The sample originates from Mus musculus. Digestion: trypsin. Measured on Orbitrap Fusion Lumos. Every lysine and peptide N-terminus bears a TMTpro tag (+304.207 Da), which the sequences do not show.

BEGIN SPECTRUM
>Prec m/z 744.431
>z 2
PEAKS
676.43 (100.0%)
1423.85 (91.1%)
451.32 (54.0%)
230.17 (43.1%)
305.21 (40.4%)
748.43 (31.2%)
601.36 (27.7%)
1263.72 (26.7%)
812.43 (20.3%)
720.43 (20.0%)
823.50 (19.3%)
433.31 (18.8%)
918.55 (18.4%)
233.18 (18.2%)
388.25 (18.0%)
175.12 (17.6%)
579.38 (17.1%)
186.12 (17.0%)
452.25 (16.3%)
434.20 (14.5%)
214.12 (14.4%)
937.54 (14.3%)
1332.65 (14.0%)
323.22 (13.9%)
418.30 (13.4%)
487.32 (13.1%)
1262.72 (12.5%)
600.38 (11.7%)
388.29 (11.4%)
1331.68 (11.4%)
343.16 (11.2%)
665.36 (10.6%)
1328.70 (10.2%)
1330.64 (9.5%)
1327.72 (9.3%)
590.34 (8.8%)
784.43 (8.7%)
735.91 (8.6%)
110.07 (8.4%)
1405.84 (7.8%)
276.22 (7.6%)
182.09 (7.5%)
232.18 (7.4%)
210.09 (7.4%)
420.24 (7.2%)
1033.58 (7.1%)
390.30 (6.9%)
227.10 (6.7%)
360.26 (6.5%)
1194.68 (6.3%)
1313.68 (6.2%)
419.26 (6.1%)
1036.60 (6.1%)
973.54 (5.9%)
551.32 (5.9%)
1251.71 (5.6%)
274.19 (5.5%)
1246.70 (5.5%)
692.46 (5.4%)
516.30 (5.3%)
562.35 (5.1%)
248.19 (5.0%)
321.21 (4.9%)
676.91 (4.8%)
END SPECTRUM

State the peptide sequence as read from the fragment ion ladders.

Neutral precursor mass: 1486.847 Da, from m/z 744.431 at charge 2+.

The y ladder begins at 19.018 (water plus a proton) and is read from the C-terminus:
y1 451.32: +432.30 = K(+304.21)
y2 579.38: +128.06 = Q
y3 676.43: +97.05 = P
y4 823.50: +147.07 = F
y5 937.54: +114.04 = N
y6 1036.60: +99.06 = V
Subtract the last y ion from the whole peptide (MH+): 451.25 = M(+15.99) with the terminal +304.21

b-ion series, N-terminus onward, starting at 1.007 (a proton):
b1 452.25: +451.24 = M(+15.99) with the terminal +304.21
b2 551.32: +99.07 = V
b3 665.36: +114.04 = N
b4 812.43: +147.07 = F
Final b -> MH+ less water: 657.41 = a gap (residues unknown)

M[+15.9949]VNFPQK matches; calculated mass 1486.846 Da.

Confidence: confident
Ion assignments: 305.21 (intact tag); 433.31 (y(1)-H2O); 451.32 (y(1)); 452.25 (b(1)); 487.32 (b(2)-CH4SO); 551.32 (b(2)); 562.35 (y(2)-NH3); 579.38 (y(2)); 601.36 (b(3)-CH4SO); 665.36 (b(3)); 676.43 (y(3)); 735.91 (precursor-NH3^2+); 748.43 (b(4)-CH4SO); 784.43 (a(4)); 812.43 (b(4)); 823.50 (y(4)); 937.54 (y(5)); 973.54 (b(6)-CH4SO); 1036.60 (y(6))